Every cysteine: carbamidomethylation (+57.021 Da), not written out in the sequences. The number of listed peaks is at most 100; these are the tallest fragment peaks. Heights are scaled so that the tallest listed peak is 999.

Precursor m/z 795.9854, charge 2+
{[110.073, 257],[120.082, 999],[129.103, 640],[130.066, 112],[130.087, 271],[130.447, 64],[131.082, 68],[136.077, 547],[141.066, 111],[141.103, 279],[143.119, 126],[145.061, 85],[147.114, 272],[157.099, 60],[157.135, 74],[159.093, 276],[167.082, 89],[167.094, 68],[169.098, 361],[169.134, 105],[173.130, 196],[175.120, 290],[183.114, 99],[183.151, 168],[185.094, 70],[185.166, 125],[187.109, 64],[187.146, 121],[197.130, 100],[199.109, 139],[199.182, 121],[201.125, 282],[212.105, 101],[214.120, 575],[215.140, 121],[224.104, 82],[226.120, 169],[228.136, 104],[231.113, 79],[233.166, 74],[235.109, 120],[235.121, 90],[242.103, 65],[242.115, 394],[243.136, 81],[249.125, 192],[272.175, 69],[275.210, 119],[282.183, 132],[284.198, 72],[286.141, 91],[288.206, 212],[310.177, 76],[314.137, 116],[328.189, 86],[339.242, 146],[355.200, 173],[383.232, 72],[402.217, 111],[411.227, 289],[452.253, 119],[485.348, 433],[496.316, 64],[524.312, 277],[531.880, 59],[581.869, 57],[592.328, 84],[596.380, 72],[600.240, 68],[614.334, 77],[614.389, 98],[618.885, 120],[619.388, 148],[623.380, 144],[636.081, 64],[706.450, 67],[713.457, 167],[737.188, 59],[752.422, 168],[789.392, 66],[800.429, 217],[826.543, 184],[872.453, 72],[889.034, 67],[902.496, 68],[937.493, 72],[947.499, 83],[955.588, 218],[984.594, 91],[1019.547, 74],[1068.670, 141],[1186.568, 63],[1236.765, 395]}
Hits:
1) (fo)-NVIPALELVEPIKK (80%)
Neutral mass: 1589.956 Da
Interpreted peaks:
y1-H2O	129.103
y1-NH3	130.087
y1	147.114
a2	214.120
b2-H2O	224.104
b2	242.115
y2	275.210
internal IPA	282.183
internal PIK	339.242
b3	355.200
internal PALE	411.227
b4	452.253
y4	485.348
internal PALEL	524.312
y5-H2O	596.380
y5	614.389
y11(2+)	618.885
y11(2+) 13C	619.388
internal PALELV	623.380
y6	713.457
y7	826.543
y8	955.588
y9	1068.670
y11	1236.765

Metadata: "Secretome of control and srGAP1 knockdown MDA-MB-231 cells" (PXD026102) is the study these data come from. Sampled organism(s): Homo sapiens. Sample conditions: strain: MDA-MB-231; material: conditioned medium (secretome); health: breast cancer; time: 48 h conditioning. Protease used: trypsin. The spectra were recorded on Q Exactive HF.